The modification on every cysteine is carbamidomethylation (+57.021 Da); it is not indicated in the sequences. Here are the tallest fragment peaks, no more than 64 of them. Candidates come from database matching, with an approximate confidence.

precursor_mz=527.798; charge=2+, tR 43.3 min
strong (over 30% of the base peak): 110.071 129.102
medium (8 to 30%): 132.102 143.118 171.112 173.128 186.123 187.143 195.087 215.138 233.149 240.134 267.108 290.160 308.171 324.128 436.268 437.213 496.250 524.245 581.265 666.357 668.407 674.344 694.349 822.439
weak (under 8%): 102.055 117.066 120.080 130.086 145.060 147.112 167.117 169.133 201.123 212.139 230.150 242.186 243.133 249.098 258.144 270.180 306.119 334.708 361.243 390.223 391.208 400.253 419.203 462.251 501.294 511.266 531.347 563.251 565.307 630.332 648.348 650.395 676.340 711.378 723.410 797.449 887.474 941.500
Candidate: GSIEHGLKTL, probability 0.99
PTMs: none
Monoisotopic mass: 1053.5819 Da
Cleavages seen: 8 of 9
Organism: Bacillus subtilis
Observed mass: 1053.581 Da
Specificity: one end was not made by the enzyme
Order not shown by the fragments: G1-S2
Ion assignments: y1 at 132.102 | y2 at 233.149 | y3 at 361.243 | y5 at 531.347 | y6 at 668.407 | y6^2+ at 334.708 | y7 at 797.449 | b2 at 145.060 | b3 at 258.144 | b5 at 524.245 | b6 at 581.265 | b7 at 694.349 | b8 at 822.439 | b9^2+ at 462.251 | y2-18 at 215.138 | y6-18 at 650.395 | y7-18^2+ at 390.223 | b3-18 at 240.134 | b6-18 at 563.251 | b7-18 at 676.340 | a2 at 117.066 | a3 at 230.150 | a5 at 496.250 | a7 at 666.357 | int(GL-28) at 143.118 | int(GL) at 171.112 | int(SI-28) at 173.128 | int(HG) at 195.087 | int(SI) at 201.123 | int(LK) at 242.186 | int(IE) at 243.133 | int(EH-18) at 249.098 | int(EH) at 267.108 | int(EHG-18) at 306.119 | int(HGL) at 308.171 | int(EHG) at 324.128 | int(GLKT) at 400.253 | int(HGLK) at 436.268 | int(IEHG) at 437.213 | immonium E at 102.055 | immonium H at 110.071

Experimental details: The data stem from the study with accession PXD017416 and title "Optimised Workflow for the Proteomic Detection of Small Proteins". organism=Bacillus subtilis subsp. subtilis str. 168. Sample details: strain: 168 trp+; material: cells (intracellular proteins); extract: Lys-C digest; method: Q Exactive, HCD. Fragmentation used: HCD.